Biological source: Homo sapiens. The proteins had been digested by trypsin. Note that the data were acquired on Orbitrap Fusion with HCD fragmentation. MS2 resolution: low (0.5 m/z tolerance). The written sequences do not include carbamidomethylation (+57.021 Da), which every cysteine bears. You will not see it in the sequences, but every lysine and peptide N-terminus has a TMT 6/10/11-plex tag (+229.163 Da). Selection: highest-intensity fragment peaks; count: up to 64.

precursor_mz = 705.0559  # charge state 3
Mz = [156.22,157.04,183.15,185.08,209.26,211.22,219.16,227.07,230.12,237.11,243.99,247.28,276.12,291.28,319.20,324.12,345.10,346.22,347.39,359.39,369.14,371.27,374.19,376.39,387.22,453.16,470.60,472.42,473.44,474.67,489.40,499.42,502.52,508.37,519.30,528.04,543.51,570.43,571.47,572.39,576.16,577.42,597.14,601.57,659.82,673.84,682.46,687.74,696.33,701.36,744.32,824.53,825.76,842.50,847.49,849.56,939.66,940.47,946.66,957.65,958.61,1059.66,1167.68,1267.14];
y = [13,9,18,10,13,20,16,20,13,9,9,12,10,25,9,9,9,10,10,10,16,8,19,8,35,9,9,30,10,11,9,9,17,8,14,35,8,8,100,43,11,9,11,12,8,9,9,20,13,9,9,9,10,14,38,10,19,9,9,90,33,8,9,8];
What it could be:
1) ELVPSSDPIVFVVGAFAH, probability 99%
Theoretical neutral mass: 2112.1458 Da
Error: +0.0 ppm
Matched intensity: 55%
Bond coverage: 13 of 17
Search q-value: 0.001
Measured neutral mass: 2112.146 Da
Annotated peaks:
156.22: y1
209.26: y2-H2O
227.07: y2
359.39: b1
374.19: y3
472.42: b2
473.44: b2+i
502.52: y5
528.04: b8²⁺
543.51: a3
571.47: b3
572.39: b3+i
601.57: y6
682.46: y7-H2O
824.53: b6-H2O
842.50: b6
847.49: y8
939.66: b7-H2O
940.47: b7-H2O+i
946.66: y9
957.65: b7
958.61: b7+i
1059.66: y10
1167.68: b9